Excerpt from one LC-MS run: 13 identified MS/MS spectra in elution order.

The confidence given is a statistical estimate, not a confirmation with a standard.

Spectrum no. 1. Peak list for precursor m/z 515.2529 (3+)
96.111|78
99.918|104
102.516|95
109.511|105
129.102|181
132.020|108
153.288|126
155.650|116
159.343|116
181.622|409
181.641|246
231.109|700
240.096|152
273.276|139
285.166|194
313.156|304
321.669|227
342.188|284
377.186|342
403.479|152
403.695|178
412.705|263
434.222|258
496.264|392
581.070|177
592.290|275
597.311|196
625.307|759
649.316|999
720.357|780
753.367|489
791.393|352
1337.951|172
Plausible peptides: {"RQGPGEQAAGSASEAK": "confident, 99%"}
Annotation: y(1)-H2O = 129.102; b(2) = 285.166; b(6)^2+ = 313.156; b(3) = 342.188; b(7)^2+ = 377.186; b(8)-H2O^2+ = 403.695; b(8)^2+ = 412.705; y(4) = 434.222; b(5) = 496.264; y(6) = 592.290; a(6) = 597.311; b(6) = 625.307; y(7) = 649.316; y(8) = 720.357; b(7) = 753.367; y(9) = 791.393

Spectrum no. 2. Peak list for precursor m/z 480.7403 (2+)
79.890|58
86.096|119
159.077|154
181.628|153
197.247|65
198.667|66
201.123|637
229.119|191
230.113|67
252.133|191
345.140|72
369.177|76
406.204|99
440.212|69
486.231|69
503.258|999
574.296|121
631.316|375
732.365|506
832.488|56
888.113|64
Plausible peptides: {"DLTGAPSSGR": "confident, 99%"}
Annotation: immonium L/I = 86.096; int. TG = 159.077; a(2) = 201.123; b(2) = 229.119; int. TGA = 230.113; y(5)^2+ = 252.133; b(4)-H2O = 369.177; y(4) = 406.204; b(5)-H2O = 440.212; y(5)-NH3 = 486.231; y(5) = 503.258; y(6) = 574.296; y(7) = 631.316; y(8) = 732.365

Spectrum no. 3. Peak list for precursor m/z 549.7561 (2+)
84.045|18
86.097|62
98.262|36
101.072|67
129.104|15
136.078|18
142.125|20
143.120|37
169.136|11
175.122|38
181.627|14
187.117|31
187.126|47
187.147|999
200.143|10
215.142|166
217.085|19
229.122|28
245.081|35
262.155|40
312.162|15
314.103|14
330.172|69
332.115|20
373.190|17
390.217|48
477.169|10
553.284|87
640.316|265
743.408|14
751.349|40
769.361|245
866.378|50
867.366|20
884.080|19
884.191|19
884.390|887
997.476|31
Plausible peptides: {"TLDESYQSR": "confident, 99%"}
Annotation: immonium E-H2O = 84.045; immonium L/I = 86.097; immonium Q = 101.072; immonium Y = 136.078; y(1) = 175.122; a(2) = 187.147; b(2) = 215.142; int. ES = 217.085; int. LD = 229.122; int. DE = 245.081; y(2) = 262.155; b(3)-H2O = 312.162; int. DES-H2O = 314.103; b(3) = 330.172; int. DES = 332.115; y(3)-NH3 = 373.190; y(3) = 390.217; y(4) = 553.284; y(5) = 640.316; y(6)-H2O = 751.349; y(6) = 769.361; y(7)-H2O = 866.378; y(7)-NH3 = 867.366; y(7) = 884.390; y(8) = 997.476

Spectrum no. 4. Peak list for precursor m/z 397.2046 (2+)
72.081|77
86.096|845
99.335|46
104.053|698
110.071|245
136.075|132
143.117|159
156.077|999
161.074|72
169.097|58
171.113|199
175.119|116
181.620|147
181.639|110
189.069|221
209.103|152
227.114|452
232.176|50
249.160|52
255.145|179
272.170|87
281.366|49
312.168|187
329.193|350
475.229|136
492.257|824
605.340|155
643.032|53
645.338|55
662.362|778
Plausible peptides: {"MGIYGPR": "confident, 99%"}
Annotation: immonium L/I = 86.096; immonium M = 104.053; immonium Y = 136.075; int. GI-CO = 143.117; a(2) = 161.074; int. GI = 171.113; y(1) = 175.119; b(2) = 189.069; y(2)-NH3 = 255.145; y(2) = 272.170; y(3)-NH3 = 312.168; y(3) = 329.193; y(4)-NH3 = 475.229; y(4) = 492.257; y(5) = 605.340; y(6)-NH3 = 645.338; y(6) = 662.362

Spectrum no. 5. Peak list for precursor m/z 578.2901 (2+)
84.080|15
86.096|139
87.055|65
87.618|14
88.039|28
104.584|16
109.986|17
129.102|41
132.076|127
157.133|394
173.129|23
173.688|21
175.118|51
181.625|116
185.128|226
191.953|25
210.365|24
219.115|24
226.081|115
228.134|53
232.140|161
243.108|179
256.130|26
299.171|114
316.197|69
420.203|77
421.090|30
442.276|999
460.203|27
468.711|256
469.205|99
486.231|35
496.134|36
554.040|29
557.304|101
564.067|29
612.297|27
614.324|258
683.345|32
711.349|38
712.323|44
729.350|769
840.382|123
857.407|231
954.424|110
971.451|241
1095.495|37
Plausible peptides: {"ALNQN[Deamidated]GDPLGR": "confident, 99%"}
Annotation: immonium L/I = 86.096; immonium N = 87.055; immonium D = 88.039; a(2) = 157.133; y(1) = 175.118; b(2) = 185.128; int. LN = 228.134; y(2) = 232.140; int. NQ = 243.108; b(3) = 299.171; y(8)-H2O^2+ = 420.203; y(4) = 442.276; y(9)^2+ = 486.231; y(5) = 557.304; y(6) = 614.324; y(7)-NH3 = 712.323; y(7) = 729.350; y(8)-NH3 = 840.382; y(8) = 857.407; y(9)-NH3 = 954.424; y(9) = 971.451

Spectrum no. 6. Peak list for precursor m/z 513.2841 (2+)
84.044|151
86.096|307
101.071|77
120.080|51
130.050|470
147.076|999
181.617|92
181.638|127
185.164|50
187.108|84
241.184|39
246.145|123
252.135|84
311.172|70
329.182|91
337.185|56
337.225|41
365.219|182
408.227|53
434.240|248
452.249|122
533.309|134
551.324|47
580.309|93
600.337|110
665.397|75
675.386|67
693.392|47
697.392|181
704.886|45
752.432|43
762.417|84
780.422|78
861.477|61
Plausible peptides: {"QSLPPGLSVQ": "confident, 99%"}
Annotation: immonium Q-NH3 = 84.044; immonium L/I = 86.096; a(1) = 101.071; y(1)-NH3 = 130.050; y(1) = 147.076; int. SV = 187.108; y(2) = 246.145; int. PPG = 252.135; b(3)-H2O = 311.172; b(3) = 329.182; int. LPPG = 365.219; b(4)-H2O = 408.227; int. PPGLS = 452.249; b(6) = 580.309; y(6) = 600.337; a(7) = 665.397; b(7)-H2O = 675.386; b(7) = 693.392; y(7) = 697.392; a(8) = 752.432; b(8)-H2O = 762.417; b(8) = 780.422; b(9)-H2O = 861.477

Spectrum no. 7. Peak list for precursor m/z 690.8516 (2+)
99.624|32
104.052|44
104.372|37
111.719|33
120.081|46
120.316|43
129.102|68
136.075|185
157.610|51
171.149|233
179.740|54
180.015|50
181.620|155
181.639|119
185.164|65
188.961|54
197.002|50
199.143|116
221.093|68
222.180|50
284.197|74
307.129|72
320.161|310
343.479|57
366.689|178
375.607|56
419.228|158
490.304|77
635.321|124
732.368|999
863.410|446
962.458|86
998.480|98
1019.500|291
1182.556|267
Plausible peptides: {"VVYGVMPPEAYR": "confident, 99%"}
Annotation: immonium M = 104.052; immonium Y = 136.075; a(2) = 171.149; b(2) = 199.143; int. YG = 221.093; int. VYG = 320.161; y(6)^2+ = 366.689; b(4) = 419.228; y(5) = 635.321; y(6) = 732.368; y(7) = 863.410; y(8) = 962.458; y(9) = 1019.500; y(10) = 1182.556

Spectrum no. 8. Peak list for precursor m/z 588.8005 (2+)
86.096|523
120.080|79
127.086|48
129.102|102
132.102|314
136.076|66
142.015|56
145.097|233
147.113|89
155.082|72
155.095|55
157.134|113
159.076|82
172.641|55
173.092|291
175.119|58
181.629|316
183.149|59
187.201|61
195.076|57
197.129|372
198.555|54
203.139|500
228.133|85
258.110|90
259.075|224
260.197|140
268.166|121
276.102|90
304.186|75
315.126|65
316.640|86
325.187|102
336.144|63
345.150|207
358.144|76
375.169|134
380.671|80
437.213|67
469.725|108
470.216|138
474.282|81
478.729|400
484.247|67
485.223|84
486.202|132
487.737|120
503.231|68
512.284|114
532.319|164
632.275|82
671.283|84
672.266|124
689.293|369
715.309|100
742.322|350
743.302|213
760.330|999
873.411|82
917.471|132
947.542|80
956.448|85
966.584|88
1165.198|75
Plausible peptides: {"QM[Oxidation]VQEGALTAL": "confident, 99%"}
Annotation: immonium L/I = 86.096; y(1) = 132.102; int. TA-CO = 145.097; int. TA-H2O = 155.082; int. TA = 173.092; y(2) = 203.139; int. VQ = 228.133; int. QE = 258.110; b(2)-NH3 = 259.075; b(2) = 276.102; y(3) = 304.186; b(3)-NH3 = 358.144; b(3) = 375.169; b(4)-H2O = 485.223; b(4)-NH3 = 486.202; b(4) = 503.231; b(5) = 632.275; b(6)-H2O = 671.283; b(6)-NH3 = 672.266; b(6) = 689.293; b(7)-H2O = 742.322; b(7)-NH3 = 743.302; b(7) = 760.330; b(8) = 873.411; b(9)-H2O = 956.448

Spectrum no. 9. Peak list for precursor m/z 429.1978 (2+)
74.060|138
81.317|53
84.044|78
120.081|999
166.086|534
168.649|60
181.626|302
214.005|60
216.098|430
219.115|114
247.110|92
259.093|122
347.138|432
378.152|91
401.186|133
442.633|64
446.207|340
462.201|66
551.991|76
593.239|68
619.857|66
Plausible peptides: {"TNMVM[Oxidation]VF": "probable, 95%"}
Annotation: a(1) = 74.060; immonium F = 120.081; y(1) = 166.086; b(2) = 216.098; int. VM[Oxidation]-CO = 219.115; int. VM[Oxidation] = 247.110; b(3) = 347.138; int. MVM[Oxidation] = 378.152; b(4) = 446.207; b(5) = 593.239

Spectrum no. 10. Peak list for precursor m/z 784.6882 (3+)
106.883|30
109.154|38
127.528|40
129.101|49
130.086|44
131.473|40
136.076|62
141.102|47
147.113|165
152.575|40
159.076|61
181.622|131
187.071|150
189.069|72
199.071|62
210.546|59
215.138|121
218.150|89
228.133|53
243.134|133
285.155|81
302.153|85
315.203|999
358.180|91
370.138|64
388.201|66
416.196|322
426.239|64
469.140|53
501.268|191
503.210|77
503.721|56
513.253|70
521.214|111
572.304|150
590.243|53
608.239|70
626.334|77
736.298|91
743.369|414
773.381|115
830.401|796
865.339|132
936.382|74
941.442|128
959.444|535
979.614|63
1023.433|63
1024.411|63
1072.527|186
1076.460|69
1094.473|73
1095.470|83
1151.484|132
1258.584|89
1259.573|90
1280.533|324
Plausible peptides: {"MGINPIM[Oxidation]M[Dioxidation]SAGELESGNAGEPAK": "probable, 85%"}
Annotation: y(1)-H2O = 129.101; y(1)-NH3 = 130.086; y(1) = 147.113; int. SA = 159.076; int. GE = 187.071; b(2) = 189.069; int. EL-CO = 215.138; y(2) = 218.150; int. IN = 228.133; int. EL = 243.134; int. GIN = 285.155; b(3) = 302.153; y(3) = 315.203; int. PIM[Oxidation] = 358.180; a(4) = 388.201; b(4) = 416.196; y(4)-H2O = 426.239; int. M[Oxidation]M[Dioxidation]SA = 469.140; y(5) = 501.268; b(5) = 513.253; y(6) = 572.304; int. PIM[Oxidation]M[Dioxidation]S = 608.239; b(6) = 626.334; y(8) = 743.369; y(9) = 830.401; y(10)-H2O = 941.442; y(10) = 959.444; b(9) = 1023.433; y(11) = 1072.527; b(10)-H2O = 1076.460; b(10) = 1094.473; b(10) iso1 = 1095.470; b(11) = 1151.484; y(13) = 1258.584; b(12) = 1280.533

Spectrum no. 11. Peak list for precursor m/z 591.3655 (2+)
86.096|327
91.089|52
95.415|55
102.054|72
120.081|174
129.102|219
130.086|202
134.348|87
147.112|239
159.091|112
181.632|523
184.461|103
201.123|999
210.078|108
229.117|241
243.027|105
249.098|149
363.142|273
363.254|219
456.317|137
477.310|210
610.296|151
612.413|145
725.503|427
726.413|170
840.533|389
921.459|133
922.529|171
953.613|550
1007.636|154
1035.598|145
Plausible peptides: {"DILDLRPVIK": "confident, 99%"}
Annotation: immonium L/I = 86.096; y(1)-H2O = 129.102; y(1)-NH3 = 130.086; y(1) = 147.112; a(2) = 201.123; b(2) = 229.117; y(6)^2+ = 363.254; y(4) = 456.317; y(8)^2+ = 477.310; y(5) = 612.413; y(6) = 725.503; b(6) = 726.413; y(7) = 840.533; b(8) = 922.529; y(8) = 953.613

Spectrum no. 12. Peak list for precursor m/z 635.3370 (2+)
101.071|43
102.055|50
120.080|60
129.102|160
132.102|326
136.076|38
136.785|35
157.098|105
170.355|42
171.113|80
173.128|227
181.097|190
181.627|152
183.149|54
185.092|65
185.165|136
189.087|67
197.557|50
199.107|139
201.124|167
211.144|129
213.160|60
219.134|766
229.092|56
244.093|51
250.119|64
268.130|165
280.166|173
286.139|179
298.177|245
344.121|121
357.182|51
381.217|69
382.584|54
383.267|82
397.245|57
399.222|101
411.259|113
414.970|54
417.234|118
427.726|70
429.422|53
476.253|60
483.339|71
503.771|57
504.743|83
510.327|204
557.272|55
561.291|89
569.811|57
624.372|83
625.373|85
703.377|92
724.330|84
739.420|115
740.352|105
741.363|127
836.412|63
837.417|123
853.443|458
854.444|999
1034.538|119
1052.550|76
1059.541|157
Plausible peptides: {"LPSIVNNDPTSL": "confident, 99%"}
Annotation: y(1) = 132.102; a(2) = 183.149; y(2)-H2O = 201.124; b(2) = 211.144; y(2) = 219.134; int. PTS-H2O = 268.130; b(3)-H2O = 280.166; int. PTS = 286.139; b(3) = 298.177; int. NND = 344.121; a(4) = 383.267; int. PSIV = 397.245; y(4)-H2O = 399.222; b(4) = 411.259; y(4) = 417.234; b(5) = 510.327; b(6) = 624.372; b(8)-NH3 = 836.412; b(8) = 853.443; y(10) = 1059.541

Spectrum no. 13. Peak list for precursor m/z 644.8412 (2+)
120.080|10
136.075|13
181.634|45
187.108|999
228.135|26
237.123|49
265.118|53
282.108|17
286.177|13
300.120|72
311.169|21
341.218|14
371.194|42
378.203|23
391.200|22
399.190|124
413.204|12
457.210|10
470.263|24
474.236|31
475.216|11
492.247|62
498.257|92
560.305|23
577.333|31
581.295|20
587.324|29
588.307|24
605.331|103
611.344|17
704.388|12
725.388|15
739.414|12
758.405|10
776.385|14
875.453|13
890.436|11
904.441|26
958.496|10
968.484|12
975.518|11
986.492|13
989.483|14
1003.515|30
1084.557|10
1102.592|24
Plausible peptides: {"TYLNLPSDVVPA": "confident, 99%"}
Annotation: immonium Y = 136.075; y(2) = 187.108; int. LN = 228.135; a(2) = 237.123; b(2) = 265.118; int. PSD-H2O = 282.108; y(3) = 286.177; int. PSD = 300.120; int. LNL = 341.218; b(3) = 378.203; int. YLN = 391.200; int. PSDV = 399.190; int. LPSD = 413.204; b(4)-H2O = 474.236; b(4)-NH3 = 475.216; b(4) = 492.247; int. PSDVV = 498.257; a(5) = 577.333; b(5)-H2O = 587.324; b(5)-NH3 = 588.307; b(5) = 605.331; b(8) = 904.441; a(9) = 975.518; b(9)-NH3 = 986.492; b(9) = 1003.515; b(10)-H2O = 1084.557; b(10) = 1102.592

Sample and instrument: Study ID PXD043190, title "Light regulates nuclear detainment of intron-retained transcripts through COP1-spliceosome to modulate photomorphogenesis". Organism: Arabidopsis thaliana. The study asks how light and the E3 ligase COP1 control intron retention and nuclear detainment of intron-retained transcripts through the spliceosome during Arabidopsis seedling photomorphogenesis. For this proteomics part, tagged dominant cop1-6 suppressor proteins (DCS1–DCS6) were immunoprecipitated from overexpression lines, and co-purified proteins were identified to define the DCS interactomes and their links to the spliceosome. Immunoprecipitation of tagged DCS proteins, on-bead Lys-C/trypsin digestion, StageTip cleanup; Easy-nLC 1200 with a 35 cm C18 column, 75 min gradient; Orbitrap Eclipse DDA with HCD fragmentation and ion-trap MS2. The sample: genotype: DCS1 overexpression (YFP tag); treatment: immunoprecipitation bait DCS1 (YFP tag). Proteolytic enzyme: trypsin. Precursors were fragmented using HCD.